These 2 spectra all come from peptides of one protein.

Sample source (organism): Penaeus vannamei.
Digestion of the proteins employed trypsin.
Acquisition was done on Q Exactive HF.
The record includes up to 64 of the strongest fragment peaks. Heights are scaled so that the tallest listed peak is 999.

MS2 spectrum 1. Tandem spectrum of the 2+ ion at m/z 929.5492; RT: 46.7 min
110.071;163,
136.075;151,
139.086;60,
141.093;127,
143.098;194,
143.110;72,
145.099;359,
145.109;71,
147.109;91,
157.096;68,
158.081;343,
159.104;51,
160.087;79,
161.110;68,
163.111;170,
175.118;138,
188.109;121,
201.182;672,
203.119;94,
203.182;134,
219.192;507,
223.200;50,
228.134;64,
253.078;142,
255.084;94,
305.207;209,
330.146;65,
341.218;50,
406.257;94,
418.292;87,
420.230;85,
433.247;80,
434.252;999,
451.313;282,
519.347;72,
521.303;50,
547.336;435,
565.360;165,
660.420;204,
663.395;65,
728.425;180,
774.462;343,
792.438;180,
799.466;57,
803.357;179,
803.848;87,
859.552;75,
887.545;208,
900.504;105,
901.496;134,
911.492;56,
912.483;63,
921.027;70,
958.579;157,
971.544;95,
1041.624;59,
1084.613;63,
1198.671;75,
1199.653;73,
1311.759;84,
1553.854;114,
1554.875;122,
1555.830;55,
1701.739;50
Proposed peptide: (itraq8)-EILNLATAYNK(itraq8)
Conf.: 0.99
Peak labels: 451.313 (y1); 565.360 (y2); 728.425 (y3); 799.466 (y4); 900.504 (y5); 971.544 (y6); 1084.613 (y7); 1198.671 (y8); 1311.759 (y9); 434.252 (b1); 547.336 (b2); 660.420 (b3); 774.462 (b4); 887.545 (b5); 958.579 (b6); 1041.624 (b7-H2O); 406.257 (a1); 519.347 (a2); 859.552 (a5); 921.027 (prec-NH3++); 228.134 (internal-LN); 341.218 (internal-ILN); 136.075 (immonium Y)

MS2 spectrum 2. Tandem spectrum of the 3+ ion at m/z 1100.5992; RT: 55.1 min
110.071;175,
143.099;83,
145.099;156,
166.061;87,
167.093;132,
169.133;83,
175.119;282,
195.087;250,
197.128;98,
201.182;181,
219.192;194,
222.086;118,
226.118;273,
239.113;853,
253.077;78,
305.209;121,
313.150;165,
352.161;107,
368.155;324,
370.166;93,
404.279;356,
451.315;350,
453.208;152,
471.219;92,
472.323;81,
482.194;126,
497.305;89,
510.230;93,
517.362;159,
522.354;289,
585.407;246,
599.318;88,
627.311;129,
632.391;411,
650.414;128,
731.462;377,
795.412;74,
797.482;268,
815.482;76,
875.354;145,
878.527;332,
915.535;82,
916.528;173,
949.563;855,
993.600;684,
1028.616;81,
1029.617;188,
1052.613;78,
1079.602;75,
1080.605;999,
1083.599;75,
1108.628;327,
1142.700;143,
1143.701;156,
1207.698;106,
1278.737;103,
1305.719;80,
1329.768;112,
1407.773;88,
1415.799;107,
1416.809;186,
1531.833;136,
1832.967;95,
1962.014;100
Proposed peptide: (itraq8)-VIDVFAMPQSGTGVSVEAVDPVFQAK(itraq8)
Conf.: 0.99
Peak labels: 451.315 (y1); 522.354 (y2); 650.414 (y3); 797.482 (y4); 993.600 (y6); 497.305 (y6++); 1108.628 (y7); 1207.698 (y8); 1278.737 (y9); 1407.773 (y10); 404.279 (b1); 517.362 (b2); 632.391 (b3); 731.462 (b4); 878.527 (b5); 949.563 (b6); 1080.605 (b7); 1305.719 (b9); 1052.613 (a7); 169.133 (internal-PV-CO); 197.128 (internal-PV); 226.118 (internal-PQ); 313.150 (internal-PQS); 471.219 (internal-PQSGT); 305.209 (cleaved tag)

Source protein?
26S proteasome non-ATPase regulatory subunit 14 (C7M84_023808, A0A3R7NBY5).

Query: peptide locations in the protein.
VIDVFAMPQSGTGVSVEAVDPVFQAK (70-95), EILNLATAYNK (248-258).

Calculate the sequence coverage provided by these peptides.
37 out of 311 residues (12%).